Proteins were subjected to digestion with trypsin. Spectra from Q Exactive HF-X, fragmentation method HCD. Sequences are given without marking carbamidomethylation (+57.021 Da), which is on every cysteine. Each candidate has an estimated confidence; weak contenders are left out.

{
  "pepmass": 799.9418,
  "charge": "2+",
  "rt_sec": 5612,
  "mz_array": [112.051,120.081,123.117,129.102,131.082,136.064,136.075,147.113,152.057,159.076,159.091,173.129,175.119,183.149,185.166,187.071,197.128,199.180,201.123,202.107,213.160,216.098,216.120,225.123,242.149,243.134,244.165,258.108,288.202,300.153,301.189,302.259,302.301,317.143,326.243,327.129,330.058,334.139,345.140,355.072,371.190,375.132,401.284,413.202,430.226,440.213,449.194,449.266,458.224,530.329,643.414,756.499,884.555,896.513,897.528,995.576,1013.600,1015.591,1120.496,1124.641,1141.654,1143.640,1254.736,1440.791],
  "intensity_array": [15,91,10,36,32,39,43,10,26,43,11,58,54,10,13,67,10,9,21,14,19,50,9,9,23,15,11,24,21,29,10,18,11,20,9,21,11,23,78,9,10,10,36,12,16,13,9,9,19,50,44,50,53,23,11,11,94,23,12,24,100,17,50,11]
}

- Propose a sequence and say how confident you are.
    SAGELQEQLLELLR, probability 0.99

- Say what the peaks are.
  175.12 is y1 | 288.20 is y2 | 401.28 is y3 | 530.33 is y4 | 643.41 is y5 | 756.50 is y6 | 884.56 is y7 | 1013.60 is y8 | 1141.65 is y9 | 1254.74 is y10 | 1440.79 is y12 | 159.08 is b2 | 216.10 is b3 | 345.14 is b4 | 458.22 is b5 | 327.13 is b4-H2O | 440.21 is b5-H2O | 131.08 is a2 | 317.14 is a4 | 430.23 is a5 | 187.07 is internal-GE | 225.12 is internal-EL-H2O | 242.15 is internal-LQ | 243.13 is internal-EL | 258.11 is internal-QE | 300.15 is internal-GEL | 371.19 is internal-ELQ

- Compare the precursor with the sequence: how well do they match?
  Compared with the calculated m/z (799.9410), the error amounts to +0.9 ppm.

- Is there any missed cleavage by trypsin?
  No site was missed.